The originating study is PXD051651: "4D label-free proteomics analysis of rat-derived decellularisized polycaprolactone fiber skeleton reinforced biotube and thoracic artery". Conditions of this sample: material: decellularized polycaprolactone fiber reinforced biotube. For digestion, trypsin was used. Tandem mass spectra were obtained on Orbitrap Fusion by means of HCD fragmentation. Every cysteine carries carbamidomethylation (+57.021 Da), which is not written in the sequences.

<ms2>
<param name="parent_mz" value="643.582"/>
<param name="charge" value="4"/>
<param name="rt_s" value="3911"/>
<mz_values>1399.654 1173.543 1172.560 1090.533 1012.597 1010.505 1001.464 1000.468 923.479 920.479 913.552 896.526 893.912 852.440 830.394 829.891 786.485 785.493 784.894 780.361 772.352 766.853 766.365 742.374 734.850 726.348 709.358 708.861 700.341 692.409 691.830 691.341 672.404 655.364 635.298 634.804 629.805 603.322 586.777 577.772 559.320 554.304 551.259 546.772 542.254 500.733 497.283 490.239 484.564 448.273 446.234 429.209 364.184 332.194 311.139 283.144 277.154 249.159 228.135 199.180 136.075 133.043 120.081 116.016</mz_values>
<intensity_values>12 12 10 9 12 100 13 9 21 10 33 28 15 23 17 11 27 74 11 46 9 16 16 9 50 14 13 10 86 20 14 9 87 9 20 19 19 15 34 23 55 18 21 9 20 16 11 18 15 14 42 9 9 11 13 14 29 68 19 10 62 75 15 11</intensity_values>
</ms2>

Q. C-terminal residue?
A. Lysine [K].

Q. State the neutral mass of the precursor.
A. Using (m/z − 1.00728) × 4, the mass is 2570.299 Da.

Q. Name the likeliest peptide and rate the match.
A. YFVHHTSQTANLCVQLLLNNAK, probability 0.99

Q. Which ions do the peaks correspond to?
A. 120.081 Imm-F | 133.043 Imm-C(cam) | 136.075 Imm-Y | 228.135 internal NL | 283.144 a2 | 311.139 b2 | 332.194 y3 | 429.209 y4-17 | 446.234 y4 | 500.733 b8(2+) | 542.254 b9-18(2+) | 551.259 b9(2+) | 559.320 y5 | 577.772 b10-18(2+) | 586.777 b10(2+) | 634.804 b11-18(2+) | 635.298 b11-17(2+) | 672.404 y6 | 691.341 b12-18(2+) | 691.830 b12-17(2+) | 700.341 b12(2+) | 709.358 b18(3+) | 780.361 b13(2+) | 785.493 y7 | 829.891 b14(2+) | 830.394 b14(2+) isotope | 893.912 b15(2+) | 896.526 y8-17 | 913.552 y8 | 1000.468 b8 | 1012.597 y9 | 1172.560 b10 | 1399.654 b12

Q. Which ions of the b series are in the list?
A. b2, b8, b9, b10, b12, b13, b14, b15 and b18.